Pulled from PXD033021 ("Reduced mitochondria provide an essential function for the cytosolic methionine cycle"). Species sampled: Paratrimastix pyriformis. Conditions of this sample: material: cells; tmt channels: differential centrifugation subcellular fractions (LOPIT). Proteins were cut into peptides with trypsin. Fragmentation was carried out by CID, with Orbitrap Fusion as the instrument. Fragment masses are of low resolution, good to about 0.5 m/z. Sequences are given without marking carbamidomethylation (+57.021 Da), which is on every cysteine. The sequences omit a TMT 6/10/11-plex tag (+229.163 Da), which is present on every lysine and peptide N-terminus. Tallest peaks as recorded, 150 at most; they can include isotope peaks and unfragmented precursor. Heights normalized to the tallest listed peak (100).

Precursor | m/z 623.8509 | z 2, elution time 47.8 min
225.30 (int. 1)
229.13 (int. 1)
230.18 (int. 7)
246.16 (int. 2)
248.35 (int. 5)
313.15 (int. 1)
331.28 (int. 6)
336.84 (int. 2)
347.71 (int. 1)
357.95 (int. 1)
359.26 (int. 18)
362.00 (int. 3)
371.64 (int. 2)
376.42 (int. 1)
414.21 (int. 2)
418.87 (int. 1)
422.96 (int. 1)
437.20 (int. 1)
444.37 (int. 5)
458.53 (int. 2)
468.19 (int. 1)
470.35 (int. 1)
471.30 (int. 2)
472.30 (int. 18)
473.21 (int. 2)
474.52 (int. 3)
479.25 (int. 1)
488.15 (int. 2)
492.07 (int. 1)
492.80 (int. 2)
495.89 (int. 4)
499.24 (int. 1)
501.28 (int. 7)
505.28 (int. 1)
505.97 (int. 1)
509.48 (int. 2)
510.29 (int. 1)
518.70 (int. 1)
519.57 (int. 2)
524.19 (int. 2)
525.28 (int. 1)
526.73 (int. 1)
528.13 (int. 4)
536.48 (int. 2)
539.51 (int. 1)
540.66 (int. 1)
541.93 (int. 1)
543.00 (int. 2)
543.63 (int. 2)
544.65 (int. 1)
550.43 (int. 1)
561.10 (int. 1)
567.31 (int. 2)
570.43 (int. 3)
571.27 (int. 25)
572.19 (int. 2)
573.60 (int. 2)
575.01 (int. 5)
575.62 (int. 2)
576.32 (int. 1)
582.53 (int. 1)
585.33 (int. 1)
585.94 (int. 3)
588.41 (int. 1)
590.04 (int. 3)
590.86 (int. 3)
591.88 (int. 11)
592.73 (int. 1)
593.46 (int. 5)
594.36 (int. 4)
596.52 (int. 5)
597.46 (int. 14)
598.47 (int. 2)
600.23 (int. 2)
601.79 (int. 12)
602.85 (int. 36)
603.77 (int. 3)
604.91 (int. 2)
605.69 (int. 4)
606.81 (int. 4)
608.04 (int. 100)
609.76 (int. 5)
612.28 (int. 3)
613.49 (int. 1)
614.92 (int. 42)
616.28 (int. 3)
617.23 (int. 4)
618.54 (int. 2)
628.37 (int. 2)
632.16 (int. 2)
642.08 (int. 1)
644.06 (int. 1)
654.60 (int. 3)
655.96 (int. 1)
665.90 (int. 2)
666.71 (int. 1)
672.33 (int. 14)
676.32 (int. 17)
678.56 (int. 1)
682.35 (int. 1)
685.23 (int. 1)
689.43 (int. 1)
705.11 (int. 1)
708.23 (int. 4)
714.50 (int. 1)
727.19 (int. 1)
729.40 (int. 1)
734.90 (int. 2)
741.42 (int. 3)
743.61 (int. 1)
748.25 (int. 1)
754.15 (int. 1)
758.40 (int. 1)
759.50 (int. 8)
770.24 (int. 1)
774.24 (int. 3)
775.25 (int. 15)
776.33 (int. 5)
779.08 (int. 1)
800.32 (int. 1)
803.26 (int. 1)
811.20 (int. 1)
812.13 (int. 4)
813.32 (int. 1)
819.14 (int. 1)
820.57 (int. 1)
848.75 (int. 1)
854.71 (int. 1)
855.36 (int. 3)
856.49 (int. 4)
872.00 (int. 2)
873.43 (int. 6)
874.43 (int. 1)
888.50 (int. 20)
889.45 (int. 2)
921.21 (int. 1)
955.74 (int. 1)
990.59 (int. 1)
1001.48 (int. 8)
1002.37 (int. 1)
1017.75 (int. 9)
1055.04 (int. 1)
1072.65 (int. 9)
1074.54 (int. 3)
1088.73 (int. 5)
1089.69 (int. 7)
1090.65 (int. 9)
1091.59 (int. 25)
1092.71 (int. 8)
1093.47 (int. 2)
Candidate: ELVTSNQAR, 99%
Modifications: only the fixed ones
Chemical formula: C49[13C]4H92N15[15N]O18
Share of listed intensity explained: 34%
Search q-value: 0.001
Organism: Paratrimastix pyriformis
Measured neutral mass: 1245.687 Da
Order not fixed by the main ion series: none
Peak assignments:
614.92  precursor-H2O^2+
571.27  b3
888.50  y8
359.26  b1
472.30  b2
676.32  y6
775.25  y7
672.33  b4
1072.65  b8
759.50  b5
1001.48  b7
331.28  a1
873.43  b6
444.37  a2
776.33  y7 isotope
856.49  b6-NH3
741.42  b5-H2O
889.45  y8 isotope
488.15  y4
471.30  y4-NH3
572.19  b3 isotope
473.21  b2 isotope
1002.37  b7 isotope
874.43  b6 isotope